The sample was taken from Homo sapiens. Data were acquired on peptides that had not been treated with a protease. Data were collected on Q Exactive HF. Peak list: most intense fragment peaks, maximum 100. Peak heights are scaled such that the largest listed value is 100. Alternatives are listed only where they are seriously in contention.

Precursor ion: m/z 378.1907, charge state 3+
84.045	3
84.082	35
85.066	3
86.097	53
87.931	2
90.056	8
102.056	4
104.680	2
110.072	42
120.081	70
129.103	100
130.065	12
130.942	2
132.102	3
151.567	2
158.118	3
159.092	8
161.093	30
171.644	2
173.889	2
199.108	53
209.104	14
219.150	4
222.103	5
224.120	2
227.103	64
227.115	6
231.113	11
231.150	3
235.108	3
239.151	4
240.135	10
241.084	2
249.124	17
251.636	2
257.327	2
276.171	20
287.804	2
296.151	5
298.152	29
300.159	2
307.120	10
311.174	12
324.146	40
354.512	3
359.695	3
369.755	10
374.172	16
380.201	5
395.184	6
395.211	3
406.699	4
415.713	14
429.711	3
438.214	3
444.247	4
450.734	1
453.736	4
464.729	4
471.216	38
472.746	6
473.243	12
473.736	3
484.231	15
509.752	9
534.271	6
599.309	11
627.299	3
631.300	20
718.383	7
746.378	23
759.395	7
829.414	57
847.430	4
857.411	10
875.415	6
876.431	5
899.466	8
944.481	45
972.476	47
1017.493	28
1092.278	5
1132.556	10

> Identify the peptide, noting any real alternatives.
PEFKFWHAA
P(correct): 0.99
Competing matches: none close

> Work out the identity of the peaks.
84.045 immonium E-H2O | 84.082 immonium K-NH3 | 90.056 y1 | 102.056 immonium E | 110.072 immonium H | 120.081 immonium F | 159.092 immonium W | 161.093 y2 | 199.108 a2 | 227.103 b2 | 251.636 b4++ | 298.152 y3 | 374.172 b3 | 380.201 y6++ | 395.184 int(WHA) | 453.736 y7++ | 471.216 int(FWH) | 484.231 y4 | 599.309 int(KFWH) | 631.300 y5 | 759.395 y6 | 944.481 a7 | 972.476 b7 | 1017.493 y8-H2O | 1132.556 prec

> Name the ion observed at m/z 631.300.
The signal at m/z 631.300 is annotated y5: the last 5 residues (FWHAA), charge 1+.